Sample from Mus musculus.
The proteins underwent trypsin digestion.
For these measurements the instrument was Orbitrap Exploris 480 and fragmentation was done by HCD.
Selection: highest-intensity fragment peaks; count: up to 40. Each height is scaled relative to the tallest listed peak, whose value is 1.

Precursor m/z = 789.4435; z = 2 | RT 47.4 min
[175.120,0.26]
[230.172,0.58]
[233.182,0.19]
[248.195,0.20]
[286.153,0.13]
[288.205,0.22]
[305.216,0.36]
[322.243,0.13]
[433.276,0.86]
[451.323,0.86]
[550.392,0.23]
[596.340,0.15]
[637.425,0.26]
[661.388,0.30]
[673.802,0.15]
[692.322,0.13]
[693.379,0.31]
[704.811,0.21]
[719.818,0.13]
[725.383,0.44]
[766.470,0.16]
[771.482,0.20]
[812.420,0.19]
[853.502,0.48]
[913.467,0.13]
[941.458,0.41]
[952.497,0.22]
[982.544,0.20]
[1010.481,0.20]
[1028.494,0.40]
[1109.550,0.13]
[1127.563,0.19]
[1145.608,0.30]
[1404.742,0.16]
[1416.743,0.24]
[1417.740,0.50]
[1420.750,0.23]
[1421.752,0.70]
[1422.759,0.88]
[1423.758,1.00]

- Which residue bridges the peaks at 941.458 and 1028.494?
  The gap is 87.036, which matches serine (S), residue mass 87.032.

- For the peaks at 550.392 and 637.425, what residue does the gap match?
  The gap is 87.033, which matches serine (S), residue mass 87.032.

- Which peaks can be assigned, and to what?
  451.323: y1, 550.392: y2, 637.425: y3, 766.470: y4, 853.502: y5, 982.544: y6, 1145.608: y7, 433.276: b1, 596.340: b2, 725.383: b3, 812.420: b4, 941.458: b5, 1028.494: b6, 1127.563: b7, 1010.481: b6-H2O, 1109.550: b7-H2O, 913.467: a5, 305.216: tag ion

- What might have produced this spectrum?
  - [+304.2071]-QYESESVK[+304.2071] (confidence 0.99)

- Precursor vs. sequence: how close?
  The m/z calculates to 789.4370, so the error is +8.3 ppm.